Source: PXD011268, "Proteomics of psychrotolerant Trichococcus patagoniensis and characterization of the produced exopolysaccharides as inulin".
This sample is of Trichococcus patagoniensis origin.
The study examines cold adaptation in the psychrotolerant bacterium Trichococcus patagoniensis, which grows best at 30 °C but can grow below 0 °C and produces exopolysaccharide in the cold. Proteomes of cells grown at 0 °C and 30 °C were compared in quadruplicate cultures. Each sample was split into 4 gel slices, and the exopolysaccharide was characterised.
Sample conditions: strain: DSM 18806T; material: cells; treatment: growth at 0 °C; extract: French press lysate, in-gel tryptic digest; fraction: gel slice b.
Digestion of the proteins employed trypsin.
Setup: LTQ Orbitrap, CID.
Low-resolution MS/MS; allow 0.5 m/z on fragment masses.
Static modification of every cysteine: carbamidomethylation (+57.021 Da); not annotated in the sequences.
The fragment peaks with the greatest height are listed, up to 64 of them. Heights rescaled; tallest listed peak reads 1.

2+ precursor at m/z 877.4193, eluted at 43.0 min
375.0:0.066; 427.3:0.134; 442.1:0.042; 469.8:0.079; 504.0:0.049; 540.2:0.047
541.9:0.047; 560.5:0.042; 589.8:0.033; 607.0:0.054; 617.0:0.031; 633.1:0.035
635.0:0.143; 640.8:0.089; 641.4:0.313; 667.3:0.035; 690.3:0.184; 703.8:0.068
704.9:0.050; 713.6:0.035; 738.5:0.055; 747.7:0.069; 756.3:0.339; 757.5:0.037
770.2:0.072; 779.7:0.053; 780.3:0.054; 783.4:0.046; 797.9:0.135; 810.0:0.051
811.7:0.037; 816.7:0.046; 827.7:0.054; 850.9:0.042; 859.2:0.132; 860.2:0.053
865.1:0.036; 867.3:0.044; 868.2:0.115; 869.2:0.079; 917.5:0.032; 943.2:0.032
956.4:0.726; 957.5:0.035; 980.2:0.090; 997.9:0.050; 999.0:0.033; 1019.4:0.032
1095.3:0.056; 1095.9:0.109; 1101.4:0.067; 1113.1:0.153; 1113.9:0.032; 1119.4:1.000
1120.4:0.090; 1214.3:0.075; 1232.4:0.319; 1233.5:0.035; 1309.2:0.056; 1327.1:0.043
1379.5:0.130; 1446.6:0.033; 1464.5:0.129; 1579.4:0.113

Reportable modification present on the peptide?
No modification to report.

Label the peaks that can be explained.
427.3 is y(3) +HDR; 540.2 is y(4) +L; 641.4 is y(5) +T; 756.3 is y(6) +D; 956.4 is y(8) +SL; 1119.4 is y(9) +Y; 1232.4 is y(10) +L; 1379.5 is y(11) +F; 690.3 is y(11)++; 747.7 is y(12)++ +D; 811.7 is y(14)++ +GA; 375.0 is b(4); 635.0 is b(6) +FL; 797.9 is b(7) +Y; 1113.1 is b(10) +SLD; 1464.5 is b(13) +TLH; 1579.4 is b(14) +D; 1101.4 is y(9)-H2O; 504.0 is b(5)-H2O; 617.0 is b(6)-H2O; 867.3 is b(8)-H2O; 980.2 is b(9)-H2O; 1095.3 is b(10)-H2O; 607.0 is a(6); 770.2 is a(7); 868.2 is parent-H2O++; 957.5 is y(8) iso1; 1120.4 is y(9) iso1; 1233.5 is y(10) iso1

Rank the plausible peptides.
{"MGADFLYSLDTLHDR": 0.99}

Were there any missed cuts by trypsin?
None.

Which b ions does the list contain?
b4, b6, b7, b10, b13 and b14.

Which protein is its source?
Elongation factor G (fusA, A0A2T5IP98), residues 141 to 155.

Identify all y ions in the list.
y3, y4, y5, y6, y8, y9, y10, y11, y12 and y14.